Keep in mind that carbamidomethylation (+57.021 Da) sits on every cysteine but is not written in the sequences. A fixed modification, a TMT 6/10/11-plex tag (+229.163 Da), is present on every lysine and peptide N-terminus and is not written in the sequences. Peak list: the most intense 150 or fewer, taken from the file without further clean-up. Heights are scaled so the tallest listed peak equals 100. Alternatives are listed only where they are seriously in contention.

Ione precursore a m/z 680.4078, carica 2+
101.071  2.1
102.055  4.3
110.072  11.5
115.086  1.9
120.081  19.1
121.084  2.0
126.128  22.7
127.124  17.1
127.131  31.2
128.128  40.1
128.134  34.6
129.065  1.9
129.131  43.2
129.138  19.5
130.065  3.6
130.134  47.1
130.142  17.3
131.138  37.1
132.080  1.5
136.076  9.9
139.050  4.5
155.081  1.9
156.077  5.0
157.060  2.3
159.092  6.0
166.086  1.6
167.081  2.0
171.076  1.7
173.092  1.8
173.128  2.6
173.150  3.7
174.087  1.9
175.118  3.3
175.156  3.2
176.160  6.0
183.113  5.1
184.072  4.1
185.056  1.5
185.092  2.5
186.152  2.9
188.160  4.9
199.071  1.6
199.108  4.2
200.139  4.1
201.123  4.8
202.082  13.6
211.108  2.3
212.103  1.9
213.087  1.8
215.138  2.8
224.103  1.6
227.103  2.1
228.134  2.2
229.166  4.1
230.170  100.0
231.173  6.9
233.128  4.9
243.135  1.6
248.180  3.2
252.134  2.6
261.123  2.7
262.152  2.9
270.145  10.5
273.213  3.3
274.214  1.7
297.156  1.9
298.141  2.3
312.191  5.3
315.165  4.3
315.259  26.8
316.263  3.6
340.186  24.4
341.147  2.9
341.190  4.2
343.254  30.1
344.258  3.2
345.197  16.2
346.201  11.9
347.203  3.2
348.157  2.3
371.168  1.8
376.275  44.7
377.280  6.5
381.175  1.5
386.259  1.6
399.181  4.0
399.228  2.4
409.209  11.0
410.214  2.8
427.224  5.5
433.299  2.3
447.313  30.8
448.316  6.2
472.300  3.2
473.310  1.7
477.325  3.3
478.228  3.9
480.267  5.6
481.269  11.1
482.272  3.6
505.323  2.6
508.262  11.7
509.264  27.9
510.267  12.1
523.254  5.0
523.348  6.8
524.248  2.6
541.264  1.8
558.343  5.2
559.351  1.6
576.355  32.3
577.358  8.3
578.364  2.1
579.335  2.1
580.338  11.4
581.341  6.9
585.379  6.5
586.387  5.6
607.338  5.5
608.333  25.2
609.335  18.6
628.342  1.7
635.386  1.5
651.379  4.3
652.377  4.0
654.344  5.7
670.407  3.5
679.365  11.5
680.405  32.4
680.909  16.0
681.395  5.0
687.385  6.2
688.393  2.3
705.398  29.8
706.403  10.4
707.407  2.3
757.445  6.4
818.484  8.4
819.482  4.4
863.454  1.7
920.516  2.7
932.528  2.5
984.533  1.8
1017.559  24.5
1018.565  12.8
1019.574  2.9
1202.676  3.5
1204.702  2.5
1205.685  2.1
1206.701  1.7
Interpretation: IPYSFFK [99%]
Chemical formula: C63[13C]8H104N10[15N]2O14; Calculated mass: 1358.8004 Da; Precursor mass error: +0.5 ppm; Share of listed intensity explained: 51%; Backbone bonds with an ion: 6 of 6; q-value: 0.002; Protein match: Sulfhydryl oxidase (QSOX1, A0A8C0PUZ8); Taxon: Canis lupus; Stretches of unproven order: none
Fragment annotation: imm(F) at 120.081; imm(F) isotope at 121.084; tag reporter at 126.128; tag reporter at 127.124; tag reporter at 127.131; tag reporter at 128.128; tag reporter at 128.134; tag reporter at 129.131; tag reporter at 129.138; tag reporter at 130.134; tag reporter at 130.142; tag reporter at 131.138; imm(Y) at 136.076; intact tag at 230.170; intact tag isotope at 231.173; a1 at 315.259; a1 isotope at 316.263; b1 at 343.254; b1 isotope at 344.258; int. PYS at 348.157; y1 at 376.275; y1 isotope at 377.280; y2 at 523.348; y3 at 670.407; p++ at 680.405; p++ isotope at 680.909; y4 at 757.445; y5 at 920.516; b6 at 984.533; y6 at 1017.559; y6 isotope at 1018.565; y6 2nd isotope at 1019.574

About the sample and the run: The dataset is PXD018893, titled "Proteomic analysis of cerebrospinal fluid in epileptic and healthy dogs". Sample species: Canis lupus familiaris. Conditions of this sample: material: cerebrospinal fluid. The protein sample was treated with trypsin for digestion. The instrument was Q Exactive Plus.